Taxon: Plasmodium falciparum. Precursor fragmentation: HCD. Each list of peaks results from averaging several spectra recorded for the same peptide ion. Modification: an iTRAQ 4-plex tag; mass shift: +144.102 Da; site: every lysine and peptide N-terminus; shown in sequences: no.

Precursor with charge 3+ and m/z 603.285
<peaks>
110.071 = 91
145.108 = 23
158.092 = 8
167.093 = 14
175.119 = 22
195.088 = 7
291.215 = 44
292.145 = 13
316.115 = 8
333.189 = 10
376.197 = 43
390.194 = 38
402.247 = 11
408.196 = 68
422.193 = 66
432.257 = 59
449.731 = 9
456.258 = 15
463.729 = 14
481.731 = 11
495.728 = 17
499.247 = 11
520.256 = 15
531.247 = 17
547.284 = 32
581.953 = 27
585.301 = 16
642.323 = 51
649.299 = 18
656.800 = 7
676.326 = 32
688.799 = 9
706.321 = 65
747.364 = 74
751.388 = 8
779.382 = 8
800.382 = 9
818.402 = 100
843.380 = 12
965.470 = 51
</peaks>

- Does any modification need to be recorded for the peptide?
  Yes, the peptide has oxidation on M1.

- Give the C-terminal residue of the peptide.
  Arginine [R].

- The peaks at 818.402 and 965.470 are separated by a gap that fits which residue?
  The difference is 147.068, which corresponds to phenylalanine (F), residue mass 147.068.

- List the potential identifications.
  M(ox)VEEGHFAAEDVASR
Chance of being right: 99%

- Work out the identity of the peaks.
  {"110.071": "H immonium", "145.108": "intact tag", "158.092": "y(1)-17", "167.093": "GH-28 internal", "175.119": "y(1)", "195.088": "GH internal", "292.145": "b(1)", "316.115": "EEG internal", "333.189": "y(3)", "422.193": "b(6)^2+", "432.257": "y(4)", "456.258": "b(3)-64", "495.728": "b(7)^2+", "520.256": "b(3)", "531.247": "b(8)^2+", "547.284": "y(5)", "581.953": "precursor-64^3+", "585.301": "b(4)-64", "642.323": "b(5)-64", "649.299": "b(4)", "676.326": "y(6)", "688.799": "b(11)^2+", "706.321": "b(5)", "747.364": "y(7)", "779.382": "b(6)-64", "818.402": "y(8)", "843.380": "b(6)", "965.470": "y(9)"}